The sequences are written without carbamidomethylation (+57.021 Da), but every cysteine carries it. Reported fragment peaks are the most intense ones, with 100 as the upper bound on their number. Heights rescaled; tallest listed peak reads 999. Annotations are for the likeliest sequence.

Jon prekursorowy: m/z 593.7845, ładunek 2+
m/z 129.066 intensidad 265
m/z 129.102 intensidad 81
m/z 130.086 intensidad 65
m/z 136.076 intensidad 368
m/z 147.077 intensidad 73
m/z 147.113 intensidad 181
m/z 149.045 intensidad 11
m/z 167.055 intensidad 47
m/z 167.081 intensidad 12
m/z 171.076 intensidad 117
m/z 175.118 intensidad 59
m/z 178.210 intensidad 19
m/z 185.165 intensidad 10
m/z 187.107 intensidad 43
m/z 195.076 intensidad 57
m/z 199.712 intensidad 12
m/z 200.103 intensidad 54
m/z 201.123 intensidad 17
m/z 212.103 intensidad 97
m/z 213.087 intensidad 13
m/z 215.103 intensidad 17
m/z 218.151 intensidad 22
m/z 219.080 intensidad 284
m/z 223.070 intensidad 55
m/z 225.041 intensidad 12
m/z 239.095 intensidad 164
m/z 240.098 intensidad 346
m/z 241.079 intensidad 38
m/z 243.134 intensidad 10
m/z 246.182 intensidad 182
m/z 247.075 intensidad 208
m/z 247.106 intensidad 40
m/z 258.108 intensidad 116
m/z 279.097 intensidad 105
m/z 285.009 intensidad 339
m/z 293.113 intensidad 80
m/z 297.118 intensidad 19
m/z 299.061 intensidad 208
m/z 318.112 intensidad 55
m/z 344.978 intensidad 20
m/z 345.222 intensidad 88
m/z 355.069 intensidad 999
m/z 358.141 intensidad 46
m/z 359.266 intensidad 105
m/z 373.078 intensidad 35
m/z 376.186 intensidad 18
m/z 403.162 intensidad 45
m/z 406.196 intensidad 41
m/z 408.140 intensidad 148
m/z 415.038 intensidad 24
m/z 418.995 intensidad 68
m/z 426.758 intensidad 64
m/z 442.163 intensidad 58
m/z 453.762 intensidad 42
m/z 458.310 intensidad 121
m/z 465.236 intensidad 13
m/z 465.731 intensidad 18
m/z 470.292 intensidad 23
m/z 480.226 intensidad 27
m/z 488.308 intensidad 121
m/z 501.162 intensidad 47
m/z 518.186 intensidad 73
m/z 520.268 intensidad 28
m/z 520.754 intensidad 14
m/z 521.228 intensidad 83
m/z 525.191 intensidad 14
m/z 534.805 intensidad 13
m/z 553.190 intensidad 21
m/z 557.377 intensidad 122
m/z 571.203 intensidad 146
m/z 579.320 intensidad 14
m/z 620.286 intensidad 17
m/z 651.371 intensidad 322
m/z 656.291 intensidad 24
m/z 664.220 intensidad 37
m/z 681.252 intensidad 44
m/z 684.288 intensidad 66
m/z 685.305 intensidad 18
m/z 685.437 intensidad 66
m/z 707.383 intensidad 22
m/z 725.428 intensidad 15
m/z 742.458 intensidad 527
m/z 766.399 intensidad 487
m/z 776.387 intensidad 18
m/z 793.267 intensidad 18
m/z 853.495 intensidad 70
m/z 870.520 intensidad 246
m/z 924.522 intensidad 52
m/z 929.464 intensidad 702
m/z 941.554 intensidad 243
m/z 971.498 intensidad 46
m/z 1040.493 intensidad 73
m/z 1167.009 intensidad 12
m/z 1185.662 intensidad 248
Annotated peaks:
mz,ion
129.102,y1-H2O
130.086,y1-NH3
136.076,imm Y
147.113,y1
240.098,b2-H2O
241.079,b2-NH3
246.182,y2
258.108,b2
359.266,y3
403.162,b3-H2O
406.196,internal YEI
408.140,internal DYE
442.163,internal YDY
465.236,y7++
488.308,y4
518.186,b4-H2O
520.754,y8-NH3++
521.228,internal DYEI
571.203,internal YDYE
651.371,y5
681.252,b5-H2O
766.399,y6
929.464,y7
1040.493,y8-NH3
Candidate: EQYDYEIVK
Probability: 99%
Modifications: none
Theoretical neutral mass: 1185.5554 Da
Matched intensity: 39%
Bonds covered: 7 of 8
Measured neutral mass: 1185.554 Da

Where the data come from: The study's record names Spodoptera frugiperda and Trichoplusia ni. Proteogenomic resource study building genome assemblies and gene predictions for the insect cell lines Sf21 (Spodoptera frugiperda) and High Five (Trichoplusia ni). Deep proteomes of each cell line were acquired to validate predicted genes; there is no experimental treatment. Sample conditions: strain: High Five; material: cells; extract: tryptic peptides, high pH reversed-phase prefractionated; method: MaxQuant Andromeda peak list, HCD FTMS. Protease used: trypsin. Where isotope peaks gave a fragment's charge, it was converted to its singly charged m/z.